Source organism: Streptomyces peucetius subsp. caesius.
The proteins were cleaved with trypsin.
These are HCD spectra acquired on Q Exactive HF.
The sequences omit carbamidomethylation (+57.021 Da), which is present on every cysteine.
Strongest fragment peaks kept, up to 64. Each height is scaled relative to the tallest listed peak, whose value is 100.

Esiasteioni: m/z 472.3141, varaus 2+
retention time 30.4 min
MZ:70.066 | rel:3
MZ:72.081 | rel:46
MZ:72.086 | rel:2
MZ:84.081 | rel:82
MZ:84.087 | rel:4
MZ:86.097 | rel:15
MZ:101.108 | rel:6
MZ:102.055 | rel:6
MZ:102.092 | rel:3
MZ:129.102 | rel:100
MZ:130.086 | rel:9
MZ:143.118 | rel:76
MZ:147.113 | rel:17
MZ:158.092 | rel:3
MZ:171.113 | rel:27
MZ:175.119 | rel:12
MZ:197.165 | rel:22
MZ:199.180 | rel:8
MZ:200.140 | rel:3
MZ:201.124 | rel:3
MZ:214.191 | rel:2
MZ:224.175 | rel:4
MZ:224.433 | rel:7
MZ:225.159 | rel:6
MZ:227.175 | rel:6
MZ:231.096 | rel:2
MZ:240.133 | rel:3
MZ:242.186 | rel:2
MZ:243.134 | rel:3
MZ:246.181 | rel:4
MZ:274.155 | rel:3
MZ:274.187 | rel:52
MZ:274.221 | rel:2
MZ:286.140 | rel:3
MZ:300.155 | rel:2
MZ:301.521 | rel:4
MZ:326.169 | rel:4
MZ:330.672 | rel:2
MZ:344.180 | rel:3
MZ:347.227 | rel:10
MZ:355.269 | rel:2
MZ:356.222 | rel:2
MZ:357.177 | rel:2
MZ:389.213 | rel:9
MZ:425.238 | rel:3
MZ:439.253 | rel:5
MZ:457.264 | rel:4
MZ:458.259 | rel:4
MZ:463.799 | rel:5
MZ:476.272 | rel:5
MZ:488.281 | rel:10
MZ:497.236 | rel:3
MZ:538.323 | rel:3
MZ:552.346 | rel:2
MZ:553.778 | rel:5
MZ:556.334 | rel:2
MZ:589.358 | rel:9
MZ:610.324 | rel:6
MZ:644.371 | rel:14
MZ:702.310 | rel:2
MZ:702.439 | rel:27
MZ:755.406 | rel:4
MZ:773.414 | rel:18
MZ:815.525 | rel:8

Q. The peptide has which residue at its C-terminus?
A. Lysine [K].

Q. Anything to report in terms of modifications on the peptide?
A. None to report.

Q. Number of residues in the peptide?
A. Length: 8 residues.

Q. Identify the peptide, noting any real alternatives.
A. KIILETVK (99%)

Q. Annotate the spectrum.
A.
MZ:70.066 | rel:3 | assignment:unknown
MZ:72.081 | rel:46 | assignment:immonium V
MZ:72.086 | rel:2 | assignment:unknown
MZ:84.081 | rel:82 | assignment:immonium K-NH3
MZ:84.087 | rel:4 | assignment:unknown
MZ:86.097 | rel:15 | assignment:immonium L/I
MZ:101.108 | rel:6 | assignment:a_1
MZ:102.055 | rel:6 | assignment:immonium E
MZ:102.092 | rel:3 | assignment:unknown
MZ:129.102 | rel:100 | assignment:y_1-H2O
MZ:130.086 | rel:9 | assignment:y_1-NH3
MZ:143.118 | rel:76 | assignment:unknown
MZ:147.113 | rel:17 | assignment:y_1
MZ:158.092 | rel:3 | assignment:unknown
MZ:171.113 | rel:27 | assignment:unknown
MZ:175.119 | rel:12 | assignment:unknown
MZ:197.165 | rel:22 | assignment:unknown
MZ:199.180 | rel:8 | assignment:unknown
MZ:200.140 | rel:3 | assignment:unknown
MZ:201.124 | rel:3 | assignment:unknown
MZ:214.191 | rel:2 | assignment:a_2
MZ:224.175 | rel:4 | assignment:b_2-H2O
MZ:224.433 | rel:7 | assignment:unknown
MZ:225.159 | rel:6 | assignment:b_2-NH3
MZ:227.175 | rel:6 | assignment:unknown
MZ:231.096 | rel:2 | assignment:unknown
MZ:240.133 | rel:3 | assignment:unknown
MZ:242.186 | rel:2 | assignment:b_2
MZ:243.134 | rel:3 | assignment:unknown
MZ:246.181 | rel:4 | assignment:y_2
MZ:274.155 | rel:3 | assignment:unknown
MZ:274.187 | rel:52 | assignment:unknown
MZ:274.221 | rel:2 | assignment:unknown
MZ:286.140 | rel:3 | assignment:unknown
MZ:300.155 | rel:2 | assignment:unknown
MZ:301.521 | rel:4 | assignment:unknown
MZ:326.169 | rel:4 | assignment:internal LET-H2O
MZ:330.672 | rel:2 | assignment:unknown
MZ:344.180 | rel:3 | assignment:internal LET
MZ:347.227 | rel:10 | assignment:y_3
MZ:355.269 | rel:2 | assignment:b_3
MZ:356.222 | rel:2 | assignment:unknown
MZ:357.177 | rel:2 | assignment:unknown
MZ:389.213 | rel:9 | assignment:unknown
MZ:425.238 | rel:3 | assignment:unknown
MZ:439.253 | rel:5 | assignment:unknown
MZ:457.264 | rel:4 | assignment:internal ILET
MZ:458.259 | rel:4 | assignment:y_4-H2O
MZ:463.799 | rel:5 | assignment:prec-NH3++
MZ:476.272 | rel:5 | assignment:y_4
MZ:488.281 | rel:10 | assignment:unknown
MZ:497.236 | rel:3 | assignment:unknown
MZ:538.323 | rel:3 | assignment:unknown
MZ:552.346 | rel:2 | assignment:unknown
MZ:553.778 | rel:5 | assignment:unknown
MZ:556.334 | rel:2 | assignment:unknown
MZ:589.358 | rel:9 | assignment:y_5
MZ:610.324 | rel:6 | assignment:unknown
MZ:644.371 | rel:14 | assignment:unknown
MZ:702.310 | rel:2 | assignment:unknown
MZ:702.439 | rel:27 | assignment:y_6
MZ:755.406 | rel:4 | assignment:unknown
MZ:773.414 | rel:18 | assignment:unknown
MZ:815.525 | rel:8 | assignment:y_7

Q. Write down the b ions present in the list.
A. b2 and b3.

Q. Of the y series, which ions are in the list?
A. y1, y2, y3, y4, y5, y6 and y7.